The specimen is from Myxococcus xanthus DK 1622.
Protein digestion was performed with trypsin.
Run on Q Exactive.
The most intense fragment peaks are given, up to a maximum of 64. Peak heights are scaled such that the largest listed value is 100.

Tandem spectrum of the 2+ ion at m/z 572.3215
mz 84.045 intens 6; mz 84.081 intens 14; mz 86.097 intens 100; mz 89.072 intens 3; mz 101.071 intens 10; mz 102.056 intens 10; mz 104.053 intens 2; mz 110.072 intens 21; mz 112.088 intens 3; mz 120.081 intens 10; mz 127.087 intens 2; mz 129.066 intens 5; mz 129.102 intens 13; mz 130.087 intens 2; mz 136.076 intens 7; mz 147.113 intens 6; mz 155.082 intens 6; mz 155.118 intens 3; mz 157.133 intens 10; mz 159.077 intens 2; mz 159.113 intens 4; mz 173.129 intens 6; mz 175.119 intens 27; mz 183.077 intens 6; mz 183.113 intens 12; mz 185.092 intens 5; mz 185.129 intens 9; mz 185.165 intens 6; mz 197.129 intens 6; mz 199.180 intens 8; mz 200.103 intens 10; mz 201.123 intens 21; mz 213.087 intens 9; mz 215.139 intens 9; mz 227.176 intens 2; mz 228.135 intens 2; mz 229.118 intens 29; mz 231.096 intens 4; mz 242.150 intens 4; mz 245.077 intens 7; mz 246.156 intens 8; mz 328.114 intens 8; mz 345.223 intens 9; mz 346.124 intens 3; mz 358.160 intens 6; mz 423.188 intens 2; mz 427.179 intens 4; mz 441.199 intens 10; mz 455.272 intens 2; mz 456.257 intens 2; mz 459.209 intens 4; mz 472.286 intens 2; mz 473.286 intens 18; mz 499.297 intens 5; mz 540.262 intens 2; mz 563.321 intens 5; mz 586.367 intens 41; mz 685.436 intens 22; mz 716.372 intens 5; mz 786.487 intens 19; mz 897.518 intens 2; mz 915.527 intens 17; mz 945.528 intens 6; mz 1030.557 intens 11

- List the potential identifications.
  LN(deam)ETVIQVAR
P(correct): 99%

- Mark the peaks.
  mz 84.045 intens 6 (immonium E-H2O); mz 84.081 intens 14 (?); mz 86.097 intens 100 (immonium L/I); mz 89.072 intens 3 (?); mz 101.071 intens 10 (immonium Q); mz 102.056 intens 10 (immonium E); mz 104.053 intens 2 (?); mz 110.072 intens 21 (?); mz 112.088 intens 3 (immonium R-NH3); mz 120.081 intens 10 (?); mz 127.087 intens 2 (?); mz 129.066 intens 5 (?); mz 129.102 intens 13 (?); mz 130.087 intens 2 (?); mz 136.076 intens 7 (?); mz 147.113 intens 6 (?); mz 155.082 intens 6 (?); mz 155.118 intens 3 (?); mz 157.133 intens 10 (?); mz 159.077 intens 2 (?); mz 159.113 intens 4 (?); mz 173.129 intens 6 (?); mz 175.119 intens 27 (y1); mz 183.077 intens 6 (?); mz 183.113 intens 12 (?); mz 185.092 intens 5 (?); mz 185.129 intens 9 (?); mz 185.165 intens 6 (?); mz 197.129 intens 6 (?); mz 199.180 intens 8 (?); mz 200.103 intens 10 (?); mz 201.123 intens 21 (a2); mz 213.087 intens 9 (internal ET-H2O); mz 215.139 intens 9 (?); mz 227.176 intens 2 (?); mz 228.135 intens 2 (internal QV); mz 229.118 intens 29 (b2); mz 231.096 intens 4 (internal ET); mz 242.150 intens 4 (internal IQ); mz 245.077 intens 7 (internal N(deam)E); mz 246.156 intens 8 (y2); mz 328.114 intens 8 (internal N(deam)ET-H2O); mz 345.223 intens 9 (y3); mz 346.124 intens 3 (internal N(deam)ET); mz 358.160 intens 6 (b3); mz 423.188 intens 2 (?); mz 427.179 intens 4 (?); mz 441.199 intens 10 (b4-H2O); mz 455.272 intens 2 (y4-H2O); mz 456.257 intens 2 (y4-NH3); mz 459.209 intens 4 (b4); mz 472.286 intens 2 (?); mz 473.286 intens 18 (y4); mz 499.297 intens 5 (?); mz 540.262 intens 2 (b5-H2O); mz 563.321 intens 5 (p-H2O 2+); mz 586.367 intens 41 (y5); mz 685.436 intens 22 (y6); mz 716.372 intens 5 (?); mz 786.487 intens 19 (y7); mz 897.518 intens 2 (y8-H2O); mz 915.527 intens 17 (y8); mz 945.528 intens 6 (?); mz 1030.557 intens 11 (y9)

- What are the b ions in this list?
  b2, b3 and b4.